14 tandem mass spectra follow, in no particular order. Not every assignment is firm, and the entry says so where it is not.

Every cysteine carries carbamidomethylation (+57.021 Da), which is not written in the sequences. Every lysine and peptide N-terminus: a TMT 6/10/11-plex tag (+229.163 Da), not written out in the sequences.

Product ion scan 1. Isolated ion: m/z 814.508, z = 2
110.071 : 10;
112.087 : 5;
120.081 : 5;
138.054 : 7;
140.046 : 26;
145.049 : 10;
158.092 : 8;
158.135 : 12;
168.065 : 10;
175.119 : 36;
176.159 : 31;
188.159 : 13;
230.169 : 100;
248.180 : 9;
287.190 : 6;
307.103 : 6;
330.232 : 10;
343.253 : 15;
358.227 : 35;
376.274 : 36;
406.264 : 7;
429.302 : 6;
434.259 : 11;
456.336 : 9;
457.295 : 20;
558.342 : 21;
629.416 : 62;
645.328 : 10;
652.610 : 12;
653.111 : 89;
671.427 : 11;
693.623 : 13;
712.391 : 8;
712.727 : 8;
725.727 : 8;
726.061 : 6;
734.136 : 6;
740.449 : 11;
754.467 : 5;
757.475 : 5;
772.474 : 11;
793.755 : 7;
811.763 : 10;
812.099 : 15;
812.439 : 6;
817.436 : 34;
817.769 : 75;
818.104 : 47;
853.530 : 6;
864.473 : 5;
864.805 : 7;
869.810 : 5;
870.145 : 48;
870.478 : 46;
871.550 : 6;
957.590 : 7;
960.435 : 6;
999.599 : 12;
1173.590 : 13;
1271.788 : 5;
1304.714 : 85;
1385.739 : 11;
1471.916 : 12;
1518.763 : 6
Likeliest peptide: QVTITVQPGVK (confidence 99%)
Identified fragments:
| m/z | ion |
|---|---|
| 376.27 | y1 +K |
| 629.42 | y4 +PGV |
| 757.48 | y5 +Q |
| 957.59 | y7 +TV |
| 358.23 | b1 +Q |
| 457.30 | b2 +V |
| 558.34 | b3 +T |
| 671.43 | b4 +I |
| 772.47 | b5 +T |
| 871.55 | b6 +V |
| 999.60 | b7 +Q |
| 740.45 | y5-NH3 |
| 754.47 | b5-H2O |
| 853.53 | b6-H2O |
| 330.23 | a1 |
| 429.30 | a2 |
| 230.17 | cleaved tag |

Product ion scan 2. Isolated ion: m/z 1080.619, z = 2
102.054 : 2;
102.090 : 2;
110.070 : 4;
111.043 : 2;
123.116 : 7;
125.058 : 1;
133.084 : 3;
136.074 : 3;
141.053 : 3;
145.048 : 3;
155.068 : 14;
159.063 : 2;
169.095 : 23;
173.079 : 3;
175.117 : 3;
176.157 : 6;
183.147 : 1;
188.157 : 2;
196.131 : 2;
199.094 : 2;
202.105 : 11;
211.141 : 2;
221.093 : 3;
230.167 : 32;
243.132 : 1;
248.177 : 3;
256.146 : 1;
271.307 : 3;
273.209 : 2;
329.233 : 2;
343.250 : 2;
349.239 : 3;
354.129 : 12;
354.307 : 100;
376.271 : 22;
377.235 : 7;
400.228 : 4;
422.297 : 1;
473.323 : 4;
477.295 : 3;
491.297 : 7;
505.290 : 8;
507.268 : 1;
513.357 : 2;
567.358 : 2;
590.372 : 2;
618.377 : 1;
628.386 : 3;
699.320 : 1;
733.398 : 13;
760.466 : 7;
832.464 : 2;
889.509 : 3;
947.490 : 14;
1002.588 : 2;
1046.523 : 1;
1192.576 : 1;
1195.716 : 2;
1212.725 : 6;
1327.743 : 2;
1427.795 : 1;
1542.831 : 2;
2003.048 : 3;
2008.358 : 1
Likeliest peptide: FQIDVDPLIEGLVDK at M+1 (confidence 99%)
Identified fragments:
| m/z | ion |
|---|---|
| 376.27 | y1 +K |
| 491.30 | y2 +D |
| 760.47 | y5 +GLV |
| 889.51 | y6 +E |
| 1002.59 | y7 +I |
| 1212.73 | y9 +PL |
| 1327.74 | y10 +D |
| 377.24 | b1 +F |
| 505.29 | b2 +Q |
| 618.38 | b3 +I |
| 733.40 | b4 +D |
| 832.46 | b5 +V |
| 947.49 | b6 +D |
| 349.24 | a1 |
| 477.30 | a2 |
| 102.05 | imm E |
| 230.17 | cleaved tag |

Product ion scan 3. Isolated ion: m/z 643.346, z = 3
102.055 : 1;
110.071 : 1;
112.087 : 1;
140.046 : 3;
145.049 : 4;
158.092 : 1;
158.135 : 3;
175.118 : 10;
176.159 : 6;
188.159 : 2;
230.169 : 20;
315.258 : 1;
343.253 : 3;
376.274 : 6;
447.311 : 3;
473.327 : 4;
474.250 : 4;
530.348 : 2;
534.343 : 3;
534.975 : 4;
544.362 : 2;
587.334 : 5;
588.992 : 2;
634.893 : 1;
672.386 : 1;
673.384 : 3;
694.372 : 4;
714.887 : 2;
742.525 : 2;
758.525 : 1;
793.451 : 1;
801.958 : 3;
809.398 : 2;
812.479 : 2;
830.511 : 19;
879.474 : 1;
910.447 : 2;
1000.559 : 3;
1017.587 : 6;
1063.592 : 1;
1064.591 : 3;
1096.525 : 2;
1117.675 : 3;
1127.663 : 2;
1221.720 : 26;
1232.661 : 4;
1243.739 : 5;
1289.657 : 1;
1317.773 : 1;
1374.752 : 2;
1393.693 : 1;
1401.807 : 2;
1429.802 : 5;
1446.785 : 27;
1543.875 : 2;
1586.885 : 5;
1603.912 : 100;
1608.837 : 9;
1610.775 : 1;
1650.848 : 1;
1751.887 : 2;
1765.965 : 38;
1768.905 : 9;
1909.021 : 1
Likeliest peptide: KQDWTDCSAK at M+2 (confidence 80%); alternatively KQ[Deamidated]DWTDCSAK at M+1 (confidence 10%)
Deamidation and a 13C precursor both add about 1 Da.
Identified fragments under the best match:
| m/z | ion |
|---|---|
| 376.27 | y1 +K |
| 447.31 | y2 +A |
| 534.34 | y3 +S |
| 694.37 | y4 +C |
| 809.40 | y5 +D |
| 910.45 | y6 +T |
| 1096.53 | y7 +W |
| 830.51 | b3 +KQD |
| 1232.66 | b6 +WTD |
| 230.17 | cleaved tag |

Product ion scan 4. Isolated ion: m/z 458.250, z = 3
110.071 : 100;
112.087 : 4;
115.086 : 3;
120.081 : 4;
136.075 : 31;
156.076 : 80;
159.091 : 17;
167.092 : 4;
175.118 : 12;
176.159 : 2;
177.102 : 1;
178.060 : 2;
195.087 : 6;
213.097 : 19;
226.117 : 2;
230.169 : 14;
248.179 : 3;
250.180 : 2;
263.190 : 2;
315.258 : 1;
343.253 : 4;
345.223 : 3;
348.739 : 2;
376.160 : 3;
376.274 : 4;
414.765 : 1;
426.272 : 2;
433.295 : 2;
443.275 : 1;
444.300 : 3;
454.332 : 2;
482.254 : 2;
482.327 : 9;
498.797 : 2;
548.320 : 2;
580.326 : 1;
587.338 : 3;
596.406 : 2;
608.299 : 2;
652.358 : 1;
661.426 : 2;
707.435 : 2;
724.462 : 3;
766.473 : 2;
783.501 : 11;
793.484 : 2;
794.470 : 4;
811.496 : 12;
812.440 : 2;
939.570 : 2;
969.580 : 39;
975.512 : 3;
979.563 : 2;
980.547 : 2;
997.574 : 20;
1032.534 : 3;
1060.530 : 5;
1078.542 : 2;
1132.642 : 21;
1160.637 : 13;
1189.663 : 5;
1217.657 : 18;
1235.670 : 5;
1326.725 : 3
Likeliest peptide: LRPQSWYGH (confidence 99%)
Identified fragments:
| m/z | ion |
|---|---|
| 156.08 | y1 +H |
| 213.10 | y2 +G |
| 376.16 | y3 +Y |
| 343.25 | b1 +L |
| 250.18 | b2 2+ +R |
| 596.41 | b3 +P |
| 724.46 | b4 +Q |
| 811.50 | b5 +S |
| 997.57 | b6 +W |
| 1160.64 | b7 +Y |
| 1217.66 | b8 +G |
| 195.09 | y2-H2O |
| 482.33 | b2-NH3 |
| 707.44 | b4-NH3 |
| 793.48 | b5-H2O |
| 794.47 | b5-NH3 |
| 979.56 | b6-H2O |
| 980.55 | b6-NH3 |
| 315.26 | a1 |
| 783.50 | a5 |
| 969.58 | a6 |
| 1132.64 | a7 |
| 1189.66 | a8 |
| 226.12 | int(PQ) |
| 110.07 | imm H |
| 112.09 | imm R-NH3 |
| 136.08 | imm Y |
| 159.09 | imm W |
| 230.17 | cleaved tag |

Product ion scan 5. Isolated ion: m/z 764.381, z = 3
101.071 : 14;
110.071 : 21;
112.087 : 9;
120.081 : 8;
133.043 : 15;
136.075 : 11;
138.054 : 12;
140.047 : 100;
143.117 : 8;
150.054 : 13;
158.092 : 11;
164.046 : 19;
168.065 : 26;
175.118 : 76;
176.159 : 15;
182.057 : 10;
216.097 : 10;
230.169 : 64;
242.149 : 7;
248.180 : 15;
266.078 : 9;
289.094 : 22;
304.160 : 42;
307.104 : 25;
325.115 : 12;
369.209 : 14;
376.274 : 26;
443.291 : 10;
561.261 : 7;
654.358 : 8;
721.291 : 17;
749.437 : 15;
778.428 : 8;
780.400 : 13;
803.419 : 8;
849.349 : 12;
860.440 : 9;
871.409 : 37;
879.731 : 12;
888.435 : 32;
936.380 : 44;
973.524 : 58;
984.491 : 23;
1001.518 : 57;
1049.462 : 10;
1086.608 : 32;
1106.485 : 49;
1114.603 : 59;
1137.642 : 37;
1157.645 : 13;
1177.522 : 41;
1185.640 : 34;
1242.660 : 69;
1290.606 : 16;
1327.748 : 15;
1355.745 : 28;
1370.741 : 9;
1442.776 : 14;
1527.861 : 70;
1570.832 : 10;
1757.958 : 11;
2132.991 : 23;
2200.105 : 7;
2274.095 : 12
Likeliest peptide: GRPMCGLLAGLSQCQQ[Deamidated]ER (confidence 85%); alternatively GRPMCGLLAGLSQCQ[Deamidated]QER (confidence 15%)
Positional isomers that this scan does not fully resolve.
Identified fragments under the best match:
| m/z | ion |
|---|---|
| 175.12 | y1 +R |
| 304.16 | y2 +E |
| 561.26 | y4 +QQ[Deamidated] |
| 721.29 | y5 +C |
| 849.35 | y6 +Q |
| 936.38 | y7 +S |
| 1049.46 | y8 +L |
| 1106.49 | y9 +G |
| 1177.52 | y10 +A |
| 1290.61 | y11 +L |
| 443.29 | b2 +GR |
| 888.44 | b6 |
| 1001.52 | b7 +L |
| 1114.60 | b8 +L |
| 1185.64 | b9 +A |
| 1242.66 | b10 +G |
| 1355.75 | b11 +L |
| 1442.78 | b12 +S |
| 1570.83 | b13 +Q |
| 158.09 | y1-NH3 |
| 654.36 | b4-NH3 |
| 871.41 | b6-NH3 |
| 984.49 | b7-NH3 |
| 860.44 | a6 |
| 973.52 | a7 |
| 1086.61 | a8 |
| 1157.65 | a9 |
| 1327.75 | a11 |
| 216.10 | int(SQ) |
| 242.15 | int(LAG) |
| 289.09 | int(QC) |
| 101.07 | imm Q |
| 112.09 | imm R-NH3 |
| 133.04 | imm C(cam) |
| 230.17 | cleaved tag |

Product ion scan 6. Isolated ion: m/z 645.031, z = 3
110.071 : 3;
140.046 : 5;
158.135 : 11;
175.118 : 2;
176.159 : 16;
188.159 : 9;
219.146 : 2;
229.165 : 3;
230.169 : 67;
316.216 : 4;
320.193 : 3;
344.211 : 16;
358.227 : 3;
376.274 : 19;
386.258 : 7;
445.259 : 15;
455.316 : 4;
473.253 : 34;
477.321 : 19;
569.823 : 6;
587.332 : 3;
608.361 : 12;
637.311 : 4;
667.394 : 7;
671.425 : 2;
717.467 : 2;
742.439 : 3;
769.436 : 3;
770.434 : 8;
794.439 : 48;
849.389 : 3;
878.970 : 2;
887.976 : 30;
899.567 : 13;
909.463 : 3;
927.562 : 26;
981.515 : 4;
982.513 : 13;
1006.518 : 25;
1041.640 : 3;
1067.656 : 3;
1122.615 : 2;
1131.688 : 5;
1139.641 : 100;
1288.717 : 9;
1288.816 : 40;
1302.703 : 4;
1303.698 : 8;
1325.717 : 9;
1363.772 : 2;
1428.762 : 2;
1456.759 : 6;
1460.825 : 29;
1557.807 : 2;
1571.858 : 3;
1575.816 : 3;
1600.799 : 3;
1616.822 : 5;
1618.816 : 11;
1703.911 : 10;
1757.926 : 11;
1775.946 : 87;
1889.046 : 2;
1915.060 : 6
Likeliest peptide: NEPKPDWMTK (confidence 99%)
Identified fragments:
| m/z | ion |
|---|---|
| 376.27 | y1 +K |
| 477.32 | y2 +T |
| 608.36 | y3 +M |
| 794.44 | y4 +W |
| 909.46 | y5 +D |
| 1006.52 | y6 +P |
| 1363.77 | y7 +K |
| 1460.83 | y8 +P |
| 344.21 | b1 +N |
| 473.25 | b2 +E |
| 927.56 | b4 +PK |
| 1139.64 | b6 +PD |
| 1325.72 | b7 +W |
| 1456.76 | b8 +M |
| 1557.81 | b9 +T |
| 1571.86 | y9-H2O |
| 1122.62 | b6-NH3 |
| 316.22 | a1 |
| 445.26 | a2 |
| 899.57 | a4 |
| 1428.76 | a8 |
| 455.32 | int(PK) |
| 667.39 | int(PKPD) |
| 230.17 | cleaved tag |

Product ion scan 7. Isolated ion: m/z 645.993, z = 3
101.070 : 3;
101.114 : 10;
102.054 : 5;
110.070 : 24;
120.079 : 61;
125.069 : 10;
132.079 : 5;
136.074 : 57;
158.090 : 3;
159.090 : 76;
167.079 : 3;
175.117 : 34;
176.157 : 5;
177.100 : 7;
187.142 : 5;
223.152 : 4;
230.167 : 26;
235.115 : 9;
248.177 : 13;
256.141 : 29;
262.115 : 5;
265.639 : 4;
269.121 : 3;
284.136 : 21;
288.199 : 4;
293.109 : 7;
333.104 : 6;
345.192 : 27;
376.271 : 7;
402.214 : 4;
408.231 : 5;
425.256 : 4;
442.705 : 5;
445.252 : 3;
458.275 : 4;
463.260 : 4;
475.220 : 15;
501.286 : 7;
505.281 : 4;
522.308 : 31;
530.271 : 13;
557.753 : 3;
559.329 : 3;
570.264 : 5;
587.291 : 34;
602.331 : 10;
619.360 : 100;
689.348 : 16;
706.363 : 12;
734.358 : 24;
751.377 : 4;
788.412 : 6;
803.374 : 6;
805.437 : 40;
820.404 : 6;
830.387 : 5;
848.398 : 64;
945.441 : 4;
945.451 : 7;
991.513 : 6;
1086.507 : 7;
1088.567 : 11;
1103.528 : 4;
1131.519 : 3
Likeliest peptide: N[Deamidated]GQGFNPWWPPHIR (confidence 99%)
Identified fragments:
| m/z | ion |
|---|---|
| 175.12 | y1 +R |
| 288.20 | y2 +I |
| 425.26 | y3 +H |
| 522.31 | y4 +P |
| 619.36 | y5 +P |
| 805.44 | y6 +W |
| 991.51 | y7 +W |
| 1088.57 | y8 +P |
| 345.19 | b1 +N[Deamidated] |
| 402.21 | b2 +G |
| 530.27 | b3 +Q |
| 587.29 | b4 +G |
| 734.36 | b5 +F |
| 848.40 | b6 +N |
| 945.45 | b7 +P |
| 1131.52 | b8 +W |
| 158.09 | y1-NH3 |
| 408.23 | y3-NH3 |
| 505.28 | y4-NH3 |
| 602.33 | y5-NH3 |
| 788.41 | y6-NH3 |
| 570.26 | b4-NH3 |
| 830.39 | b6-H2O |
| 706.36 | a5 |
| 820.40 | a6 |
| 1103.53 | a8 |
| 235.12 | int(PH) |
| 256.14 | int(PW-CO) |
| 262.12 | int(FN) |
| 284.14 | int(PW) |
| 445.25 | int(PPHI) |
| 101.07 | imm Q |
| 110.07 | imm H |
| 120.08 | imm F |
| 159.09 | imm W |
| 230.17 | cleaved tag |

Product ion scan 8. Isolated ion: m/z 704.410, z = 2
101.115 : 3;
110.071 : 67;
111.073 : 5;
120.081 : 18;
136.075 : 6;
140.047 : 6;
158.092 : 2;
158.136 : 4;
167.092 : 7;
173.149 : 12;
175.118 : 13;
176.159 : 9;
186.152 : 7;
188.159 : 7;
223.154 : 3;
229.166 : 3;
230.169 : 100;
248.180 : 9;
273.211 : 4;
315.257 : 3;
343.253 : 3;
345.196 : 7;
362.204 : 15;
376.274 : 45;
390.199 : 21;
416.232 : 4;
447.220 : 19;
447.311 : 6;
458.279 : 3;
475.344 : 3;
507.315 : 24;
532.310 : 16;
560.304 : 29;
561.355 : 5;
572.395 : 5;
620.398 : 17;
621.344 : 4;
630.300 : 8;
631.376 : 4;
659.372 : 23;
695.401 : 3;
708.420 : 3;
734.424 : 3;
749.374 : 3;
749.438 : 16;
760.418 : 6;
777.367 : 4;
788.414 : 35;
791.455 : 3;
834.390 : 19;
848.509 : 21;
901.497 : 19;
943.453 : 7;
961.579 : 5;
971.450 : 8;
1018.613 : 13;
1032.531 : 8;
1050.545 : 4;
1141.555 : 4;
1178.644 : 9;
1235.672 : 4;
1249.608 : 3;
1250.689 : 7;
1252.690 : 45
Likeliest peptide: CGIVEIMK (confidence 99%)
Identified fragments:
| m/z | ion |
|---|---|
| 376.27 | y1 +K |
| 507.32 | y2 +M |
| 620.40 | y3 +I |
| 749.44 | y4 +E |
| 848.51 | y5 +V |
| 1018.61 | y7 +GI |
| 390.20 | b1 +C |
| 447.22 | b2 +G |
| 560.30 | b3 +I |
| 659.37 | b4 +V |
| 788.41 | b5 +E |
| 901.50 | b6 +I |
| 1032.53 | b7 +M |
| 362.20 | a1 |
| 532.31 | a3 |
| 631.38 | a4 |
| 760.42 | a5 |
| 695.40 | precursor-H2O 2+ |
| 230.17 | cleaved tag |

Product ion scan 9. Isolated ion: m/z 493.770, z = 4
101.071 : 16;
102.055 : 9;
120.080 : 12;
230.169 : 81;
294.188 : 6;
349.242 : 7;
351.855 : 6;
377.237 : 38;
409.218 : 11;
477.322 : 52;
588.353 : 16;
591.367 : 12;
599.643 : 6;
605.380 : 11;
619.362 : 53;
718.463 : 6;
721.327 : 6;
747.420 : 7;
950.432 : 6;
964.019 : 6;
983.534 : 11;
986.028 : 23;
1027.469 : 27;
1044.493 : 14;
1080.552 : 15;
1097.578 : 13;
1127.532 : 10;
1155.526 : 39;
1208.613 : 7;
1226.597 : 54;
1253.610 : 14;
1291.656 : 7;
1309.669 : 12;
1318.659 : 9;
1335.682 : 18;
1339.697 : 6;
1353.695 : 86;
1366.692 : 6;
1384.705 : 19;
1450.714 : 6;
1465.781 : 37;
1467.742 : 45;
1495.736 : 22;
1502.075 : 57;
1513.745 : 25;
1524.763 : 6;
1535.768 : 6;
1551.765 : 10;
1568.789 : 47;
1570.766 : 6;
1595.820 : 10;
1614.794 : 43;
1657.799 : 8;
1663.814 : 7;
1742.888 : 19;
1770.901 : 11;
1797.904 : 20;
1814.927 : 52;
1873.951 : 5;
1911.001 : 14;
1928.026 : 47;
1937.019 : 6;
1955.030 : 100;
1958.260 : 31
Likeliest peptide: no confident match

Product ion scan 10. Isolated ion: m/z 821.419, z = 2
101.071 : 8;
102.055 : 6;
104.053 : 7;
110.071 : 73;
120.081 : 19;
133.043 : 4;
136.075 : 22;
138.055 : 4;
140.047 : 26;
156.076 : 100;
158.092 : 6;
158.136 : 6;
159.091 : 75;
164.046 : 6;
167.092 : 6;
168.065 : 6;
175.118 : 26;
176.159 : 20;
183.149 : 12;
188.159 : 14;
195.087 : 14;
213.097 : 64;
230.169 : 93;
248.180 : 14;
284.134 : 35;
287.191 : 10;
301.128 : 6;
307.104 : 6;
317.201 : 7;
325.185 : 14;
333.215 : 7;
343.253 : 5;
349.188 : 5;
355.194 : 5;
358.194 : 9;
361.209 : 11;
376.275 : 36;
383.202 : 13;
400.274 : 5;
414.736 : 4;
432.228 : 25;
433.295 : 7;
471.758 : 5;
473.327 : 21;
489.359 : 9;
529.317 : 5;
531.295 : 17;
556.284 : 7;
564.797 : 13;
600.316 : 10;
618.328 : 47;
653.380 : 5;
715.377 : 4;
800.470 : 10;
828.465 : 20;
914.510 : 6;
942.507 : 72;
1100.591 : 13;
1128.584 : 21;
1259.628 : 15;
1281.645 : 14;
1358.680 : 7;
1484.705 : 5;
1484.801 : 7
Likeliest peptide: SDVSPINWMVAGH (confidence 99%)
Identified fragments:
| m/z | ion |
|---|---|
| 156.08 | y1 +H |
| 213.10 | y2 +G |
| 284.13 | y3 +A |
| 383.20 | y4 +V |
| 317.20 | b1 +S |
| 432.23 | b2 +D |
| 531.30 | b3 +V |
| 618.33 | b4 +S |
| 715.38 | b5 +P |
| 828.47 | b6 +I |
| 942.51 | b7 +N |
| 1128.58 | b8 +W |
| 1259.63 | b9 +M |
| 1358.68 | b10 +V |
| 195.09 | y2-H2O |
| 600.32 | b4-H2O |
| 800.47 | a6 |
| 914.51 | a7 |
| 1100.59 | a8 |
| 301.13 | int(NW) |
| 325.19 | int(PIN) |
| 104.05 | imm M |
| 110.07 | imm H |
| 159.09 | imm W |
| 230.17 | cleaved tag |

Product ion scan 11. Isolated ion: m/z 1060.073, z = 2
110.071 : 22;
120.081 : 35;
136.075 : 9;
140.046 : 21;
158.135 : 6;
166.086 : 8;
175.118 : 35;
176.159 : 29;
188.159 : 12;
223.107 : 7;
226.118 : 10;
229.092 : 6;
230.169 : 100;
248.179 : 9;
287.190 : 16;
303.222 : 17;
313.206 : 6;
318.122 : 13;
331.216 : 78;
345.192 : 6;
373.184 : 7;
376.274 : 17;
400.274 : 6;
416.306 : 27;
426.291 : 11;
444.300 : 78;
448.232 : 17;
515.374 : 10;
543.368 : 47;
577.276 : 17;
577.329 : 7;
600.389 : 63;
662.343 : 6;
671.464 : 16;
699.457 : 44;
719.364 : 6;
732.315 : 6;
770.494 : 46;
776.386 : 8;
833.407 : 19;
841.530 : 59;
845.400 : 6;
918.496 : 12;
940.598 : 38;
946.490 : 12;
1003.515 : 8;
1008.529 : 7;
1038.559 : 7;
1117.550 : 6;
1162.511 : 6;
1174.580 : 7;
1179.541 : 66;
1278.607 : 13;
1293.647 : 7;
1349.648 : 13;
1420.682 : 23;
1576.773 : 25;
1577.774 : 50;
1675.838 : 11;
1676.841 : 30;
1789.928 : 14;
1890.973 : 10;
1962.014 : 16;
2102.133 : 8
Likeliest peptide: TIVGVAAVPGAFTEEICR (confidence 99%)
Identified fragments:
| m/z | ion |
|---|---|
| 175.12 | y1 +R |
| 448.23 | y3 +IC |
| 577.28 | y4 +E |
| 1179.54 | y10 |
| 1278.61 | y11 +V |
| 1349.65 | y12 +A |
| 1420.68 | y13 +A |
| 1576.77 | y15 +GV |
| 1675.84 | y16 +V |
| 331.22 | b1 +T |
| 444.30 | b2 +I |
| 543.37 | b3 +V |
| 600.39 | b4 +G |
| 699.46 | b5 +V |
| 770.49 | b6 +A |
| 841.53 | b7 +A |
| 940.60 | b8 +V |
| 318.12 | y2-NH3 |
| 1162.51 | y10-NH3 |
| 426.29 | b2-H2O |
| 303.22 | a1 |
| 416.31 | a2 |
| 515.37 | a3 |
| 671.46 | a5 |
| 226.12 | int(PGA) |
| 373.18 | int(PGAF) |
| 120.08 | imm F |
| 230.17 | cleaved tag |

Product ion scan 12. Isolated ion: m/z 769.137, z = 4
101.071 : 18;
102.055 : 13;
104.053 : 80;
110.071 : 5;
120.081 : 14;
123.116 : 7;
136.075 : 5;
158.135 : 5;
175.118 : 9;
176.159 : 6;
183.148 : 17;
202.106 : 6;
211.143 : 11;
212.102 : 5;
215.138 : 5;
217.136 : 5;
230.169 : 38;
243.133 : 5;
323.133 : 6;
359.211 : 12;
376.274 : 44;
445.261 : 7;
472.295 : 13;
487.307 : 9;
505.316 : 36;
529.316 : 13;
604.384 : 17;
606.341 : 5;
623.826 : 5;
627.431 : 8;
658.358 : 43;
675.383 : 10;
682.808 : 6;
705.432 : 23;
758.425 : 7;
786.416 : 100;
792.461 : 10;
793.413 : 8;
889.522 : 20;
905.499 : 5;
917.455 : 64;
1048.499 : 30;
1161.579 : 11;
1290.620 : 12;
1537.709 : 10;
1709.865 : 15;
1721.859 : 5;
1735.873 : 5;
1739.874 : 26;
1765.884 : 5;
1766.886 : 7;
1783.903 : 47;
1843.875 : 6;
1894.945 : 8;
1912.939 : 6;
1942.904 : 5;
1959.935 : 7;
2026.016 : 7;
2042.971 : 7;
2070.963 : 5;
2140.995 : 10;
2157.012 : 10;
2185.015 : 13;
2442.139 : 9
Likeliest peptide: none found

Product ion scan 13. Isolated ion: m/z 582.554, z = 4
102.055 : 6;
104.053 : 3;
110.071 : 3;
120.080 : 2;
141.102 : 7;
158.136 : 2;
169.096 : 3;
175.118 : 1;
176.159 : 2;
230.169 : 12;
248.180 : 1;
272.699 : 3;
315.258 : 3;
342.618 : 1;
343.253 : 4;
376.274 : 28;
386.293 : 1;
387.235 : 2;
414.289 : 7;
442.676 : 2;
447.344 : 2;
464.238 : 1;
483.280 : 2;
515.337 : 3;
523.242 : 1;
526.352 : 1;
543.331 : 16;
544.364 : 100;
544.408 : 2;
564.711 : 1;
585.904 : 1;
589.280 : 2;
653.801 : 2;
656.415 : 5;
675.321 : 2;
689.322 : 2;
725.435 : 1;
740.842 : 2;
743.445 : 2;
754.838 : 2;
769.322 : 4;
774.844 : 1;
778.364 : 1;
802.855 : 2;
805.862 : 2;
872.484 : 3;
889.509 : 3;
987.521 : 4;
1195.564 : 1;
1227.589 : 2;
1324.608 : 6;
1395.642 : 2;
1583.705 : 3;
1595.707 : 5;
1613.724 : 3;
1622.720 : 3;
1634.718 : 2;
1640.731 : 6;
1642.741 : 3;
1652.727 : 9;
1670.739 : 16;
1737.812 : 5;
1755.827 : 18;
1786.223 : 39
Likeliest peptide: no peptide assigned

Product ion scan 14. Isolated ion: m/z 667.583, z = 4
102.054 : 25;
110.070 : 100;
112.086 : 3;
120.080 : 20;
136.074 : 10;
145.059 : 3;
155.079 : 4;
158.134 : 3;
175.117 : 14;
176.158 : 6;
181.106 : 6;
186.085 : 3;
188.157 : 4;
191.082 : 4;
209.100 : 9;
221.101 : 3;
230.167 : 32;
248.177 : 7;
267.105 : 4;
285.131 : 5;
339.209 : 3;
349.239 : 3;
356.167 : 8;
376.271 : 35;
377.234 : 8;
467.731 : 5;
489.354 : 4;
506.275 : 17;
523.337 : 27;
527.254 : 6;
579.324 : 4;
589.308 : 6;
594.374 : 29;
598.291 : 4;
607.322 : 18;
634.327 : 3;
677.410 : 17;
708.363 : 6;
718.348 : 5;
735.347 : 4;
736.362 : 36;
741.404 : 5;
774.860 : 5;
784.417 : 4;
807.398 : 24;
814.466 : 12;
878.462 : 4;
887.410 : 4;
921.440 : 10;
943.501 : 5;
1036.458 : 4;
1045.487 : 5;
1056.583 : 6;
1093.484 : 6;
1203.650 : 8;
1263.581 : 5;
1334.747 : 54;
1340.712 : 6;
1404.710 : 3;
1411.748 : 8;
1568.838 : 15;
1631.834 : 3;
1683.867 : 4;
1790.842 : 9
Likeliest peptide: FETEANN[Deamidated]GVAHFLEHM[Oxidation]AFK (confidence 98%)
Identified fragments:
| m/z | ion |
|---|---|
| 376.27 | y1 +K |
| 523.34 | y2 +F |
| 594.37 | y3 +A |
| 741.40 | y4 +M[Oxidation] |
| 878.46 | y5 +H |
| 634.33 | y8 2+ +FLE |
| 1404.71 | y9 +H |
| 1631.83 | y12 +GVA |
| 377.23 | b1 +F |
| 506.28 | b2 +E |
| 607.32 | b3 +T |
| 736.36 | b4 +E |
| 807.40 | b5 +A |
| 921.44 | b6 +N |
| 1036.46 | b7 +N[Deamidated] |
| 1093.48 | b8 +G |
| 1263.58 | b10 +VA |
| 677.41 | y4-CH4SO |
| 814.47 | y5-CH4SO |
| 943.50 | y6-CH4SO |
| 1056.58 | y7-CH4SO |
| 1203.65 | y8-CH4SO |
| 1340.71 | y9-CH4SO |
| 1411.75 | y10-CH4SO |
| 589.31 | b3-H2O |
| 718.35 | b4-H2O |
| 349.24 | a1 |
| 579.32 | a3 |
| 708.36 | a4 |
| 181.11 | int(AH-CO) |
| 186.09 | int(AN) |
| 209.10 | int(AH) |
| 267.11 | int(EH) |
| 285.13 | int(HF) |
| 356.17 | int(AHF) |
| 527.25 | int(HFLE) |
| 102.05 | imm E |
| 110.07 | imm H |
| 120.08 | imm F |
| 230.17 | cleaved tag |

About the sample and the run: Material from Nematostella vectensis was analysed. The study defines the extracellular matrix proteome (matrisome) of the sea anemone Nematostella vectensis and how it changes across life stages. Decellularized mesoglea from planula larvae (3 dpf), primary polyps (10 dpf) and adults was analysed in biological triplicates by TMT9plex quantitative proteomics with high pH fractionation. Proteolysis was carried out with trypsin. Note that the instrument was Q Exactive.